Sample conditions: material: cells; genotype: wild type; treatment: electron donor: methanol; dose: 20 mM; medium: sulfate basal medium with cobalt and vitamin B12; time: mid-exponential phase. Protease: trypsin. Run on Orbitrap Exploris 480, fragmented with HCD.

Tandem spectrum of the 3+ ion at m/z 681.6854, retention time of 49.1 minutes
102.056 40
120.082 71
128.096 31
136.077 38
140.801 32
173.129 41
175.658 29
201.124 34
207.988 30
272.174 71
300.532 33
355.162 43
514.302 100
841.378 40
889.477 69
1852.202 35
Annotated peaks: 272.174 [y2 +PR], 514.302 [y4 +IE], 889.477 [y7 +DFL], 201.124 [b2 +SL], 173.129 [a2], 355.162 [int(PEQ)], 102.056 [immonium E], 120.082 [immonium F]
Proposed peptides:
1) SLPEQDIEEIDFLIEPR | 0.90
Calculated monoisotopic mass: 2042.0208 Da
Mass error: +6.6 ppm
Matched intensity: 64%
Protein: ATPase (C3Y92_17605, A0A4P6HRT3)
Protein positions: 256-272
Observed mass: 2042.034 Da
Order taken from the database: S1-L2, P3-I10, D11-L13, I14-E15, P16-R17